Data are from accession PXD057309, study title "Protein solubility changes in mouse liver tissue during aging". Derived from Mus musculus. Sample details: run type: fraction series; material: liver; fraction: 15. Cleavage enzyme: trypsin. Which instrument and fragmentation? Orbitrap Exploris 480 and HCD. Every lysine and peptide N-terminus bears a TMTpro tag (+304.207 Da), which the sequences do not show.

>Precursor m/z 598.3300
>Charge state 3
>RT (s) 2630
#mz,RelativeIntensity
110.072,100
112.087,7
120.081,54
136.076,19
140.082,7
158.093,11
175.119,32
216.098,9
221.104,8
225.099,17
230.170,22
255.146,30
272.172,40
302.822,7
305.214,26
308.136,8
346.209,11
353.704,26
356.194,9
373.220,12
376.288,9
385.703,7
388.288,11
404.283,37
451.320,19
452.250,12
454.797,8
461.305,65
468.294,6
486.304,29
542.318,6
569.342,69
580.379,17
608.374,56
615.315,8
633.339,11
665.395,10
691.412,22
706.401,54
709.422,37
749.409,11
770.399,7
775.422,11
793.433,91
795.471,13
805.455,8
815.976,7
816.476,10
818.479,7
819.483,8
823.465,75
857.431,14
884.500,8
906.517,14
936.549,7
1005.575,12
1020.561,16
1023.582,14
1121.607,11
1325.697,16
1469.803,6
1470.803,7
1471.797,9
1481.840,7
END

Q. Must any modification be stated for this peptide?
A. Yes; oxidation on M9.

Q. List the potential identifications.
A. VGFTNISHM(+15.99)LTPR - 99%

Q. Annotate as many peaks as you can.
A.
y1 175.119
y2 272.172
y3 373.220
y4 486.304
y5 633.339
y6 770.399
y6(2+) 385.703
y7 857.431
b1 404.283
b2 461.305
b3 608.374
b4 709.422
b5 823.465
b6 936.549
b7 1023.582
y1-NH3 158.093
y2-NH3 255.146
y3-NH3 356.194
y4-H2O 468.294
y5-CH4SO 569.342
y6-CH4SO 706.401
y6-CH4SO(2+) 353.704
y7-CH4SO 793.433
y8-CH4SO 906.517
y9-CH4SO 1020.561
y10-CH4SO 1121.607
y12-CH4SO 1325.697
b4-H2O 691.412
b5-H2O 805.455
b7-H2O 1005.575
a1 376.288
a3 580.379
a5 795.471
int TN 216.098
int SH 225.099
immonium H 110.072
immonium R-NH3 112.087
immonium F 120.081
intact tag 305.214

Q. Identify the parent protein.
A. Dimethylglycine dehydrogenase, mitochondrial (Dmgdh, Q9DBT9), residues 555 to 567.

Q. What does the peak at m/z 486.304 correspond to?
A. m/z 486.304 is assigned as y4, that is, the last 4 residues (LTPR), charge 1+.

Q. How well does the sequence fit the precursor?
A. theoretical_mz=598.3282; error=+3.1 ppm.